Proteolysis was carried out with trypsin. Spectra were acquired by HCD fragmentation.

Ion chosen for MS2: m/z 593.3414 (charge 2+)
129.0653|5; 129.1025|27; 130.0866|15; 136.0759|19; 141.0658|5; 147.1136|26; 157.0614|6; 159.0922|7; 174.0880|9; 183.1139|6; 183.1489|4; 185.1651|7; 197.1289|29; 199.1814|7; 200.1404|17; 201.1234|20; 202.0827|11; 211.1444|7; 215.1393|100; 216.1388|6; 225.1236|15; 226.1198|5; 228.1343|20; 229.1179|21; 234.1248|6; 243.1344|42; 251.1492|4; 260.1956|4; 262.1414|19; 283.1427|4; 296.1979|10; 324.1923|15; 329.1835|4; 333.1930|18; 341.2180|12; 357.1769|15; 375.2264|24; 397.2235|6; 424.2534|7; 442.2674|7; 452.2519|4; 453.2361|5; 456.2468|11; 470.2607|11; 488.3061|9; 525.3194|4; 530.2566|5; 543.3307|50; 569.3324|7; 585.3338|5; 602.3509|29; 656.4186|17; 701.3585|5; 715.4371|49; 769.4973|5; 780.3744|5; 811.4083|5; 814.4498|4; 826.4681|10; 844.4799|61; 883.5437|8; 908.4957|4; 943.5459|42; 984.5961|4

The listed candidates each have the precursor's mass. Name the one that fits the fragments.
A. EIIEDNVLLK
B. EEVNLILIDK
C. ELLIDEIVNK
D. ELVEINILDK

ELVEINILDK, listed as D. b and y ions matched: 4 for A, 4 for B, 5 for C and 9 for D.

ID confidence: 0.99
Peak identities: 129.1025 -> y1-H2O, 130.0866 -> y1-NH3, 147.1136 -> y1, 200.1404 -> IN-CO internal, 201.1234 -> VE-CO internal, 215.1393 -> a2, 225.1236 -> b2-H2O, 228.1343 -> IN internal, 229.1179 -> VE internal, 243.1344 -> b2, 262.1414 -> y2, 324.1923 -> b3-H2O, 341.2180 -> INI internal, 357.1769 -> EIN internal, 375.2264 -> y3, 453.2361 -> b4-H2O, 456.2468 -> VEIN internal, 470.2607 -> EINI internal, 488.3061 -> y4, 585.3338 -> y5-NH3, 602.3509 -> y5, 715.4371 -> y6, 826.4681 -> y7-H2O, 844.4799 -> y7, 943.5459 -> y8